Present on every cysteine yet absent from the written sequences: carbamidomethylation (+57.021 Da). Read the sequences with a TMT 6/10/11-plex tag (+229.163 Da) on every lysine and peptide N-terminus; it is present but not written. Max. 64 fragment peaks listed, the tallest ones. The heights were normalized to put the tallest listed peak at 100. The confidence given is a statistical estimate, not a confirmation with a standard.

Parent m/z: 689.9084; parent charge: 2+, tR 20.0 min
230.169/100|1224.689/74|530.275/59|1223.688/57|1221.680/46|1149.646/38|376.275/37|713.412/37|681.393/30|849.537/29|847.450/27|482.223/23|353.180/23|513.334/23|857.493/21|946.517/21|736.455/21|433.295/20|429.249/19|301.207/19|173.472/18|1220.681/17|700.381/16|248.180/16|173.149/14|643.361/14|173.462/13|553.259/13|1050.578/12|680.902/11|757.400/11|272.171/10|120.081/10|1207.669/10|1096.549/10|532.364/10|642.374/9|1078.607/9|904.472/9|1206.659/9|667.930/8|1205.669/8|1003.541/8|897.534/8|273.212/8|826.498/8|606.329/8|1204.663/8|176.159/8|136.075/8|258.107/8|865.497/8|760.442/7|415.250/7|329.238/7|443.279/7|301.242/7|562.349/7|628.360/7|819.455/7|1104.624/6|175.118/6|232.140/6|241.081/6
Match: VNANEFVK
Estimated confidence: 0.90
Other contenders: n/a
Modifications: only the fixed ones
Elemental formula: C57[13C]8H105N13[15N]2O17
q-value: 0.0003
Taxon: Chaetomium thermophilum
Peak assignments:
230.169/100 <cleaved tag>|1224.689/74 <none>|530.275/59 <none>|1223.688/57 <none>|1221.680/46 <none>|1149.646/38 <none>|376.275/37 <y1>|713.412/37 <none>|681.393/30 <prec-NH3^2+>|849.537/29 <none>|847.450/27 <none>|482.223/23 <none>|353.180/23 <none>|513.334/23 <none>|857.493/21 <none>|946.517/21 <none>|736.455/21 <none>|433.295/20 <none>|429.249/19 <none>|301.207/19 <none>|173.472/18 <none>|1220.681/17 <none>|700.381/16 <none>|248.180/16 <none>|173.149/14 <none>|643.361/14 <none>|173.462/13 <none>|553.259/13 <none>|1050.578/12 <y7>|680.902/11 <prec-H2O^2+>|757.400/11 <b5>|272.171/10 <none>|120.081/10 <imm(F)>|1207.669/10 <none>|1096.549/10 <none>|532.364/10 <none>|642.374/9 <none>|1078.607/9 <none>|904.472/9 <b6>|1206.659/9 <none>|667.930/8 <none>|1205.669/8 <none>|1003.541/8 <b7>|897.534/8 <none>|273.212/8 <none>|826.498/8 <none>|606.329/8 <none>|1204.663/8 <none>|176.159/8 <none>|136.075/8 <none>|258.107/8 <none>|865.497/8 <y5>|760.442/7 <none>|415.250/7 <none>|329.238/7 <b1>|443.279/7 <b2>|301.242/7 <a1>|562.349/7 <none>|628.360/7 <b4>|819.455/7 <none>|1104.624/6 <none>|175.118/6 <none>|232.140/6 <none>|241.081/6 <none>

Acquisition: Sample: Thermochaetoides thermophila. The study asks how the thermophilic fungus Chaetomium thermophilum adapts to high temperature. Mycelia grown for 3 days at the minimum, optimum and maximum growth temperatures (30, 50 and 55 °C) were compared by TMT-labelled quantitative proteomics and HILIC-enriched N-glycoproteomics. Sample details: strain: CGMCC 3.17990; material: mycelium; medium: CCM medium; time: 3 days growth; temperature: 30, 50 and 55 °C mixed in one TMT set; fraction: 6. Enzyme used for proteolysis: trypsin. These are HCD spectra acquired on Q Exactive Plus.